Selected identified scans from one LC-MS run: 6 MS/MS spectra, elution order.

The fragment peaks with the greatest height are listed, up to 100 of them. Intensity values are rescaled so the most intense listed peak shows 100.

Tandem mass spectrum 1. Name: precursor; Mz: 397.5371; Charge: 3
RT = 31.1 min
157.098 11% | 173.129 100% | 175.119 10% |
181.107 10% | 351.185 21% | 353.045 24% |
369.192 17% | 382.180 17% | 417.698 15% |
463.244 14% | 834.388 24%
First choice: TVGVAGGADKC(+57.02)R
Probability: 90%
Backbone bonds with an ion: 4 of 11
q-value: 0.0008
Marked peaks: y1 +R = 175.119, y3 +KC(+57.02) = 463.244, y7^2 = 382.180, y8 +A = 834.388, y8^2 = 417.698, a2 = 173.129, internal VG = 157.098

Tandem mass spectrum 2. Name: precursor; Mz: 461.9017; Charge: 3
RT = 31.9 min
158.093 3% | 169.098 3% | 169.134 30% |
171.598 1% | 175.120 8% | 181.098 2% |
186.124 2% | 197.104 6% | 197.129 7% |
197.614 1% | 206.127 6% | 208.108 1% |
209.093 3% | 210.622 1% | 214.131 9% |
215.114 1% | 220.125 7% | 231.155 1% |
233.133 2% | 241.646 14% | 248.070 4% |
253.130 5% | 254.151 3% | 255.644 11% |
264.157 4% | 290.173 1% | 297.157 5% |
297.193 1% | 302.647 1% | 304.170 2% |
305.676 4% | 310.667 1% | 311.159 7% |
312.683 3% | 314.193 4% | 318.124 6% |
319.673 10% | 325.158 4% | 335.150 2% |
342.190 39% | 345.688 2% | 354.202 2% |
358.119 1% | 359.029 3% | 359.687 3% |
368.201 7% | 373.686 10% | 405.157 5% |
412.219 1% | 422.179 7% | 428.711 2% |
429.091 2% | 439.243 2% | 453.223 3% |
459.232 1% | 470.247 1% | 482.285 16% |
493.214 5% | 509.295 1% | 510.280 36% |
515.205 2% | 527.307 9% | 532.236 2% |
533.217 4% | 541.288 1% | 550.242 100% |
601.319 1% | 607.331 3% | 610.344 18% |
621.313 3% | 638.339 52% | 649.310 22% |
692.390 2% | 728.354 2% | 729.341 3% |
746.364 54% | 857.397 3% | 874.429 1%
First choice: GRQPAQPVGASC(+57.02)R
Probability: 99%
Backbone bonds with an ion: 10 of 12
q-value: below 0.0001
Marked peaks: y1 +R = 175.120, y2 +C(+57.02) = 335.150, y3 +S = 422.179, y5 +GA = 550.242, y6 +V = 649.310, y6^2 = 325.158, y7 +P = 746.364, y7^2 = 373.686, y8 +Q = 874.429, b2 +GR = 214.131, b3 +Q = 342.190, b3^2 = 171.598, b4 +P = 439.243, b4^2 = 220.125, b5 +A = 510.280, b5^2 = 255.644, b6 +Q = 638.339, b6^2 = 319.673, b7^2 +P = 368.201, y1-NH3 = 158.093, y2-NH3 = 318.124, y3-NH3 = 405.157, y5-H2O = 532.236, y5-NH3 = 533.217, y7-H2O = 728.354, y7-NH3 = 729.341, y8-NH3 = 857.397, y8-H2O^2 = 428.711, b2-NH3 = 197.104, b6-NH3 = 621.313, b6-H2O^2 = 310.667, b6-NH3^2 = 311.159, b7-NH3^2 = 359.687, a3 = 314.193, a5 = 482.285, a6 = 610.344, internal PA = 169.098, internal PV-CO = 169.134, internal PV = 197.129, internal SC(+57.02) = 248.070, internal PVG = 254.151, internal QPA = 297.157, internal PVGAS = 412.219

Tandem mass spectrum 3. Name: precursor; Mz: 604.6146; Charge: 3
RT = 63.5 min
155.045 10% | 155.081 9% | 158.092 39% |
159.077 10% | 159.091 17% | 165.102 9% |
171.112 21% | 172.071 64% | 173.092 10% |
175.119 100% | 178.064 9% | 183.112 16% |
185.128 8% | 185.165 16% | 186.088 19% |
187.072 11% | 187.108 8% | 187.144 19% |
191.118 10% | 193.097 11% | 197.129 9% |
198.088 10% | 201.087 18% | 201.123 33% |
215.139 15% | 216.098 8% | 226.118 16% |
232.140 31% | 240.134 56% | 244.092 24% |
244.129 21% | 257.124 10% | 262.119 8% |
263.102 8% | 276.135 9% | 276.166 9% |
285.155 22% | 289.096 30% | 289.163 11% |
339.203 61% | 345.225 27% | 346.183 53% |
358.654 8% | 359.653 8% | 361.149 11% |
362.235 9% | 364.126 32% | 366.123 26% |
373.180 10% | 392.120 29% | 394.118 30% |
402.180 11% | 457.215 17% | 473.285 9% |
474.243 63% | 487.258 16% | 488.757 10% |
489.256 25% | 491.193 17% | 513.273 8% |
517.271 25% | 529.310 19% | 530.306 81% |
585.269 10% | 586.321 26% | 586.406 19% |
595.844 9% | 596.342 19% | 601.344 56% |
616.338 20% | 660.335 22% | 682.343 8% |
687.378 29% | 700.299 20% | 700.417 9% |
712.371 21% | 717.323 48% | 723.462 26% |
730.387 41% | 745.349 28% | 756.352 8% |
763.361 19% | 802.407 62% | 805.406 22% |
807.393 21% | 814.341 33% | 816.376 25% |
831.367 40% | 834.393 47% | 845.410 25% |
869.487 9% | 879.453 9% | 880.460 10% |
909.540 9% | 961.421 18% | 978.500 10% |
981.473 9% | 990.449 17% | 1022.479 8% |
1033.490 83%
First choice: KDFVDGTAFNNEQGNR
Probability: 99%
Backbone bonds with an ion: 9 of 15
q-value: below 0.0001
Marked peaks: y1 +R = 175.119, y2 +N = 289.163, y3 +G = 346.183, y4 +Q = 474.243, y6 +NE = 717.323, y7 +N = 831.367, b2 +KD = 244.129, b7 = 763.361, b8 +A = 834.393, b9 +F = 981.473, y1-NH3 = 158.092, y4-NH3 = 457.215, y5-H2O = 585.269, y6-NH3 = 700.299, y7-NH3 = 814.341, y8-NH3 = 961.421, b2-H2O = 226.118, b3-H2O = 373.180, b7-H2O = 745.349, b8-H2O = 816.376
Likely interfering peptide: ADGYDAVNLDR, 2+, precursor 604.78. Ions: b2 = 187.072, b3 = 244.092, y4 = 517.271, y5 = 616.338, y6 = 687.378, y7 = 802.407

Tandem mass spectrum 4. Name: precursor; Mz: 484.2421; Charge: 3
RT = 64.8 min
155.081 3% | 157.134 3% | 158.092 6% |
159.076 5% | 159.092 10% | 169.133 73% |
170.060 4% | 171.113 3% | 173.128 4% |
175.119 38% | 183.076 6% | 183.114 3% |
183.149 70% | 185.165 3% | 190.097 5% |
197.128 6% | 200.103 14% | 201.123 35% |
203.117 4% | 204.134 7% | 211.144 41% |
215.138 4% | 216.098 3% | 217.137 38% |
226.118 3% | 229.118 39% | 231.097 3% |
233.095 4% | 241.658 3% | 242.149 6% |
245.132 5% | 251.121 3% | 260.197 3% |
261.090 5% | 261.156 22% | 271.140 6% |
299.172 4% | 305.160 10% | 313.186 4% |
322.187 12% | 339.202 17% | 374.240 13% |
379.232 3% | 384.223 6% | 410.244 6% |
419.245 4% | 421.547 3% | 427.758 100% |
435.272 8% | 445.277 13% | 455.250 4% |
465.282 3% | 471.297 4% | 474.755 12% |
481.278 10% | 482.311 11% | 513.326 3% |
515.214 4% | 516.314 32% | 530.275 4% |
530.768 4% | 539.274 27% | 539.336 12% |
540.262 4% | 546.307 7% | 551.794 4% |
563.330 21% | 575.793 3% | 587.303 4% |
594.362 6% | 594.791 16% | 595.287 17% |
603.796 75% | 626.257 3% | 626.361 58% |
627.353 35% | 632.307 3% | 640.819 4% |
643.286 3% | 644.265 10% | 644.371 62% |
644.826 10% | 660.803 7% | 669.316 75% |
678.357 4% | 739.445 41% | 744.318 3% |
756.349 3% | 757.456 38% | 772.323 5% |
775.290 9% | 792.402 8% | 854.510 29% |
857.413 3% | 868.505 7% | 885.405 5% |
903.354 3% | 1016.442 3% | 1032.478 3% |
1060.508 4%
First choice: LMEERNDQIFR
Probability: 99%
Backbone bonds with an ion: 10 of 10
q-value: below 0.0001
Marked peaks: y1 +R = 175.119, y2 +F = 322.187, y3 +I = 435.272, y4 +Q = 563.330, y5 +D = 678.357, y6 +N = 792.402, y7^2 +R = 474.755, y8^2 +E = 539.274, y9^2 +E = 603.796, y10^2 +M = 669.316, b2 +LM = 245.132, b8 = 1016.442, y1-NH3 = 158.092, y2-NH3 = 305.160, y4-NH3 = 546.307, y8-NH3 = 1060.508, y8-H2O^2 = 530.275, y8-NH3^2 = 530.768, y9-H2O^2 = 594.791, y9-NH3^2 = 595.287, y10-NH3^2 = 660.803, a2 = 217.137
Likely interfering peptide: IPIQAAIGGK, 2+, precursor 484.30. Ions: y2 = 204.134, b2 = 211.144, y3 = 261.156, y4 = 374.240, y5 = 445.277, y6 = 516.314, b6 = 594.362, y7 = 644.371, y8 = 757.456, y9 = 854.510

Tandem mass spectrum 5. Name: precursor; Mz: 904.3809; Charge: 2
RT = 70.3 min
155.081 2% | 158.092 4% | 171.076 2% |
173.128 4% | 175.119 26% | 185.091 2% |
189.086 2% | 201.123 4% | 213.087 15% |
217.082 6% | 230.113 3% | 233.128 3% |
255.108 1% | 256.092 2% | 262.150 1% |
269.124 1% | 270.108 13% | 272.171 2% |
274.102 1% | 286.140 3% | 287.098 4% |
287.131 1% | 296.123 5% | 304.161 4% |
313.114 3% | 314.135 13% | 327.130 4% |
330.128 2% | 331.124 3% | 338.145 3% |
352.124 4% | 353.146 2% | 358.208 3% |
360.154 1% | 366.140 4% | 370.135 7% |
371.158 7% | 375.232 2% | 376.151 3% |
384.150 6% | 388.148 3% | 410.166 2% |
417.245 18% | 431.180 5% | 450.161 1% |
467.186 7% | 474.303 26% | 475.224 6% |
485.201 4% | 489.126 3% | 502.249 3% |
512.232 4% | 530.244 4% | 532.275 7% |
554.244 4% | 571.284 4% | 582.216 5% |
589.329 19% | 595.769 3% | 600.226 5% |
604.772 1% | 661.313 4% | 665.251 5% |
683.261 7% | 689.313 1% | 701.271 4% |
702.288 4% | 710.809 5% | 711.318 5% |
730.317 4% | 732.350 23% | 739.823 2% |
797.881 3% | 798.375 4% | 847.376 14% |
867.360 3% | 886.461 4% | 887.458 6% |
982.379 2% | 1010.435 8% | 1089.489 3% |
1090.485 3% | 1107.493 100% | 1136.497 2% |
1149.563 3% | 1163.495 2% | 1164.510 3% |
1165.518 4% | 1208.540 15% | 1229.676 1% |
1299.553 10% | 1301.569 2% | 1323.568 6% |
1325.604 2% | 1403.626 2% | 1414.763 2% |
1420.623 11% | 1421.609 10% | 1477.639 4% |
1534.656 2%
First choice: TDGGGPDTPYDAEDLER
Probability: 99%
Backbone bonds with an ion: 15 of 16
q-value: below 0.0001
Marked peaks: y1 +R = 175.119, y2 +E = 304.161, y3 +L = 417.245, y4 +D = 532.275, y5 +E = 661.313, y6 +A = 732.350, y7 +D = 847.376, y8 +Y = 1010.435, y9 +P = 1107.493, y10 +T = 1208.540, y10^2 = 604.772, y11 +D = 1323.568, y12 +P = 1420.623, y12^2 = 710.809, y13 +G = 1477.639, y14 +G = 1534.656, b2 +TD = 217.082, b3 +G = 274.102, b4 +G = 331.124, b5 +G = 388.148, b6 +P = 485.201, b7 +D = 600.226, b8 +T = 701.271, y1-NH3 = 158.092, y2-NH3 = 287.131, y9-H2O = 1089.489, y10-H2O^2 = 595.769, y13-H2O^2 = 730.317, b3-H2O = 256.092, b4-H2O = 313.114, b5-H2O = 370.135, b6-H2O = 467.186, b7-H2O = 582.216, b8-H2O = 683.261, a2 = 189.086, internal GP = 155.081, internal PD-CO = 185.091, internal PD = 213.087, internal GGGP = 269.124, internal GPD = 270.108, internal DGGG = 287.098, internal PDT-H2O = 296.123, internal PDT = 314.135, internal GGPD = 327.130, internal GPDT = 371.158, internal PYD = 376.151, y9-H2O 13C = 1090.485

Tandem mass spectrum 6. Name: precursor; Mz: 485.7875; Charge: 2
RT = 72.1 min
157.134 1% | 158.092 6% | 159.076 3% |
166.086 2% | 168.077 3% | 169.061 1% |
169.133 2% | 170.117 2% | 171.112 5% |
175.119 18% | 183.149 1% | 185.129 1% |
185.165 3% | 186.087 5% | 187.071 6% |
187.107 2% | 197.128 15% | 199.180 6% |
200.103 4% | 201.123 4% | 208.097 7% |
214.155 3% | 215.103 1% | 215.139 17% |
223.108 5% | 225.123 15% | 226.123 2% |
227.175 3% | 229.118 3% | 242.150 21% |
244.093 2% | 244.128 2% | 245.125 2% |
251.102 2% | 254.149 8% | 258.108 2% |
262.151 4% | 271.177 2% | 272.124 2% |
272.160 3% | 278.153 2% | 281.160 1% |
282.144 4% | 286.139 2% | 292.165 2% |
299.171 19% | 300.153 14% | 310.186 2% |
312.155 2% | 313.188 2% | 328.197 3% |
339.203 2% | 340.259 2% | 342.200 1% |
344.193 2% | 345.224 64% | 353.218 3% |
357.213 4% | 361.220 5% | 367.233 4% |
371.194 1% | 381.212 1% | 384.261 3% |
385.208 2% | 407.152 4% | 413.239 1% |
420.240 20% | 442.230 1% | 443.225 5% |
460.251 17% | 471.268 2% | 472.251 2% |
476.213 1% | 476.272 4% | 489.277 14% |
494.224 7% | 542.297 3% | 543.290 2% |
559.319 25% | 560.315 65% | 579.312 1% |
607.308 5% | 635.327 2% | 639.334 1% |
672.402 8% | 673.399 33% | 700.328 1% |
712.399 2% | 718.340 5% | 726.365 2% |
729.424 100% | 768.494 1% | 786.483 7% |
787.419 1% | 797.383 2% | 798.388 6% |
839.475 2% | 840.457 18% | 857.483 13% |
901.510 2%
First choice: IQGIVDGLR
Probability: 99%
Backbone bonds with an ion: 7 of 8
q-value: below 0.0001
Marked peaks: y1 +R = 175.119, y3 +GL = 345.224, y4 +D = 460.251, y5 +V = 559.319, y6 +I = 672.402, y7 +G = 729.424, y8 +Q = 857.483, b2 +IQ = 242.150, b3 +G = 299.171, y1-NH3 = 158.092, y3-NH3 = 328.197, y4-NH3 = 443.225, y5-NH3 = 542.297, y7-NH3 = 712.399, y8-H2O = 839.475, y8-NH3 = 840.457, y8-H2O^2 = 420.240, b2-NH3 = 225.123, b3-H2O = 281.160, b3-NH3 = 282.144, a2 = 214.155, a3 = 271.177, internal GI = 171.112, internal QG = 186.087, internal VD-CO = 187.107, internal VD = 215.103, internal VDG = 272.124, internal DGL = 286.139, internal GIVD = 385.208

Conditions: The study's record names Alteromonas macleodii and Ruegeria pomeroyi DSS-3. Experimental condition: strain: DSS-3; material: cells; medium: acetate. Digestion: trypsin. Instrument of acquisition: Orbitrap Fusion.